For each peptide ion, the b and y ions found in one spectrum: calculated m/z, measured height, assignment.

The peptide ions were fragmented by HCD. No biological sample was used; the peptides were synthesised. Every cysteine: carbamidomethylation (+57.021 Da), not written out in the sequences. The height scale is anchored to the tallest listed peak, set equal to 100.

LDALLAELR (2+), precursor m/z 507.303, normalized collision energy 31
BEGIN PEAKS
175.119 10 [y1]
229.118 55 [b2]
288.203 11 [y2]
300.155 62 [b3]
301.187 1 [y5²⁺]
413.239 12 [b4]
417.246 11 [y3]
488.283 67 [y4]
601.367 100 [y5]
714.451 34 [y6]
785.488 53 [y7]
900.515 34 [y8]
END PEAKS

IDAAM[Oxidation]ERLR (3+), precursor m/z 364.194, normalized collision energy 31
BEGIN PEAKS
175.119 35 [y1]
222.656 15 [y3²⁺]
229.118 12 [b2]
287.177 6 [y4²⁺]
288.203 9 [y2]
396.213 9 [y6²⁺]
431.732 62 [y7²⁺]
489.245 100 [y8²⁺]
END PEAKS

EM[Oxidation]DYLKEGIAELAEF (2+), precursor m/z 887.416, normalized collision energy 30
BEGIN PEAKS
166.086 64 [y1]
277.085 25 [b2]
295.129 30 [y2]
366.166 20 [y3]
392.112 23 [b3]
555.176 30 [b4]
583.774 18 [b10²⁺]
648.295 100 [b11²⁺]
668.260 41 [b5]
704.837 16 [b12²⁺]
1095.503 27 [b9]
1106.573 14 [y10]
1166.540 25 [b10]
1219.657 14 [y11]
1295.582 70 [b11]
1479.704 16 [b13]
END PEAKS

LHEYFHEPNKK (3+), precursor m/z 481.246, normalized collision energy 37
BEGIN PEAKS
147.113 38 [y1]
243.655 5 [y4²⁺]
251.150 99 [b2]
275.208 29 [y2]
376.706 16 [y6²⁺]
380.193 39 [b3]
389.251 16 [y3]
450.240 6 [y7²⁺]
478.717 3 [b7²⁺]
486.303 100 [y4]
531.772 4 [y8²⁺]
543.256 18 [b4]
584.265 1 [b9²⁺]
596.293 7 [y9²⁺]
615.346 14 [y5]
664.823 6 [y10²⁺]
690.325 23 [b5]
752.405 10 [y6]
827.383 3 [b6]
899.473 5 [y7]
956.426 2 [b7]
1062.537 4 [y8]
1191.579 1 [y9]
END PEAKS

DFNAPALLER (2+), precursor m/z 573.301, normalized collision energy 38
BEGIN PEAKS
175.119 24 [y1]
263.103 24 [b2]
304.162 4 [y2]
349.713 8 [y6²⁺]
377.146 16 [b3]
417.246 7 [y3]
448.183 5 [b4]
530.330 9 [y4]
601.367 15 [y5]
698.420 100 [y6]
769.457 20 [y7]
883.500 25 [y8]
END PEAKS

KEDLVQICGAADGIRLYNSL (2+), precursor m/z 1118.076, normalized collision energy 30
BEGIN PEAKS
258.145 12 [b2]
373.172 35 [b3]
486.256 23 [b4]
496.240 4 [y4]
585.324 62 [b5]
713.383 35 [b6]
765.425 23 [y6]
813.917 4 [b15²⁺]
826.467 46 [b7]
870.459 8 [b16²⁺]
935.531 100 [y8]
951.991 15 [b17²⁺]
986.498 15 [b8]
1009.012 19 [b18²⁺]
1043.519 8 [b9]
1050.558 19 [y9]
1052.528 12 [b19²⁺]
1114.556 8 [b10]
1121.595 31 [y10]
1185.593 4 [b11]
1192.632 12 [y11]
1249.654 42 [y12]
1300.620 15 [b12]
1409.684 58 [y13]
1522.768 19 [y14]
1650.827 8 [y15]
END PEAKS

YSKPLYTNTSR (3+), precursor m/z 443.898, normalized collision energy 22
BEGIN PEAKS
175.119 5 [y1]
182.103 2 [y3²⁺]
239.124 5 [y4²⁺]
251.103 15 [b2]
262.151 13 [y2]
289.648 25 [y5²⁺]
295.171 3 [b5²⁺]
363.199 67 [y3]
371.180 8 [y6²⁺]
376.703 20 [b6²⁺]
379.198 2 [b3]
427.226 18 [b7²⁺]
427.722 7 [y7²⁺]
476.250 30 [b4]
477.242 100 [y4]
484.248 3 [b8²⁺]
534.772 3 [b9²⁺]
540.296 44 [y9²⁺]
578.289 84 [y5]
583.812 84 [y10²⁺]
589.334 26 [b5]
741.353 10 [y6]
752.398 25 [b6]
853.445 5 [b7]
854.437 3 [y7]
951.489 16 [y8]
END PEAKS